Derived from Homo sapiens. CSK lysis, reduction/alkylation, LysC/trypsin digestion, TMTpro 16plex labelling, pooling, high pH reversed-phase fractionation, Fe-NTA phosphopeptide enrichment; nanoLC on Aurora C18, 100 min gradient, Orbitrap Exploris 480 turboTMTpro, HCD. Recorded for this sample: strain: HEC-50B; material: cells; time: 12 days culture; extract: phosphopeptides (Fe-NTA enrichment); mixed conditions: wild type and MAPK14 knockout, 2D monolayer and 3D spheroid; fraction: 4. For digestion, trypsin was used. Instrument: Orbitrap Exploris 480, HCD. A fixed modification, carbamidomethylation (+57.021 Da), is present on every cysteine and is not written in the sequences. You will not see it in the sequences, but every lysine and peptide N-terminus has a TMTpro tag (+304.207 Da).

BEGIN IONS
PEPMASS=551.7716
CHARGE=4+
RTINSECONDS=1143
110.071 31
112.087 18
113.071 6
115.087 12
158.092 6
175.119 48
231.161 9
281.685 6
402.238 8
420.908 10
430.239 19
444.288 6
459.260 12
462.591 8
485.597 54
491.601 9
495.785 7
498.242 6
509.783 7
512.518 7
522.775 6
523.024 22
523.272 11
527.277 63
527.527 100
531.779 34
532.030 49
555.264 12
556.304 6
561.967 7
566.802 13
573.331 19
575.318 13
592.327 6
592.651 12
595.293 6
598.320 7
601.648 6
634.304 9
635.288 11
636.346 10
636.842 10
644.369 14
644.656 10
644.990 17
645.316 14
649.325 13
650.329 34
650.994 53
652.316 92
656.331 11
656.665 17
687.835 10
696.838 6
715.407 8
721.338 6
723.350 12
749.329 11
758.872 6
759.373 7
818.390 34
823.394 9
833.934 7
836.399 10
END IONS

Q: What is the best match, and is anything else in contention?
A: REAAANTNRPS(+79.97)PGGHER (high)

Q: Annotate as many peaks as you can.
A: precursor-H3PO4(4+) 13C = 527.527; y6 = 652.316; precursor-H3PO4(4+) = 527.277; y1 = 175.119; y8-H3PO4 = 818.390; Imm-H = 110.071; b9(3+) = 430.239; b2-NH3 = 573.331; Imm-R-NH3 = 112.087; b3-NH3 = 644.369; b8(2+) = 566.802; b6(2+) = 459.260; y5 = 555.264; y14-H3PO4(2+) = 723.350; y6-NH3 = 635.288; y13-H3PO4(2+) = 687.835; b9-NH3(2+) 13C = 636.842; b9-NH3(2+) = 636.346; b1(2+) = 231.161; y16-H3PO4(2+) = 823.394; b15(3+) = 634.304; b5(2+) = 402.238; b10(3+) = 462.591; b4-NH3 = 715.407; b7(2+) = 509.783; y15-H3PO4(2+) 13C = 759.373; y15-H3PO4(2+) = 758.872; y11-H3PO4(2+) = 595.293; y4 = 498.242; y7-H3PO4 = 721.338; y1-NH3 = 158.092

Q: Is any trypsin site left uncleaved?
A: Yes, 1: after R1.